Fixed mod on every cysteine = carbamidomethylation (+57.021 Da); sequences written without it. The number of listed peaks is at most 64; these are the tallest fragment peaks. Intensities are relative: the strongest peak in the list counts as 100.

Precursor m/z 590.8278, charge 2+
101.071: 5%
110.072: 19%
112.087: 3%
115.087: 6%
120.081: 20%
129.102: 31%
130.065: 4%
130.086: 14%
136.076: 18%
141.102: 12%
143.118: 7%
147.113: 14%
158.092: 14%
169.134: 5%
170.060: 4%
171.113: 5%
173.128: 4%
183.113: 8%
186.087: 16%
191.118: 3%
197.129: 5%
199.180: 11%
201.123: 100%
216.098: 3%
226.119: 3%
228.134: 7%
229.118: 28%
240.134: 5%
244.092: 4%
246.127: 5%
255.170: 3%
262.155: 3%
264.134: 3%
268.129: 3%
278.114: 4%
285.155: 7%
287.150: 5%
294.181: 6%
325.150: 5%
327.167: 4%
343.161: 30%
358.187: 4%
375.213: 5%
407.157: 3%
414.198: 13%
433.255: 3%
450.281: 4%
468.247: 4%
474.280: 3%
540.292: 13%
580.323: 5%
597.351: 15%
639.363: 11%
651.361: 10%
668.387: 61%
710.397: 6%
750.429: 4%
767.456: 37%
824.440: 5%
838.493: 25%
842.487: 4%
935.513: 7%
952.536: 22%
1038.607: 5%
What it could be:
1. DLNAVAFRFK (confidence 0.99)
Theoretical neutral mass: 1179.6400 Da
Precursor mass error: +0.9 ppm
Bonds covered: 8 of 9
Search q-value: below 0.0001
From protein: Insulin-degrading enzyme (Ide, Q9JHR7)
Protein positions: 416-425
Species: Mus musculus
Neutral mass: 1179.641 Da
Explained peaks: imm. R-NH3 = 112.087, imm. F = 120.081, y1-H2O = 129.102, y1-NH3 = 130.086, internal-AV-CO = 143.118, y1 = 147.113, internal-NA-CO = 158.092, internal-AV = 171.113, internal-NA = 186.087, a2 = 201.123, internal-LN = 228.134, b2 = 229.118, internal-NAV = 285.155, y2 = 294.181, b3-H2O = 325.150, b3 = 343.161, internal-AFR = 375.213, b4 = 414.198, y3-NH3 = 433.255, y3 = 450.281, internal-VAFR = 474.280, y4-NH3 = 580.323, y4 = 597.351, y5-NH3 = 651.361, y5 = 668.387, y6-NH3 = 750.429, y6 = 767.456, y7 = 838.493, y8-NH3 = 935.513, y8 = 952.536

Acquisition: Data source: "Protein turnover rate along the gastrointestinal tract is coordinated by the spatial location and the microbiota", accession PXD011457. Sample organism: Mus musculus. Conditions of this sample: fraction: SAX fraction pH 11. The digest was prepared with trypsin. Fragmentation method: HCD.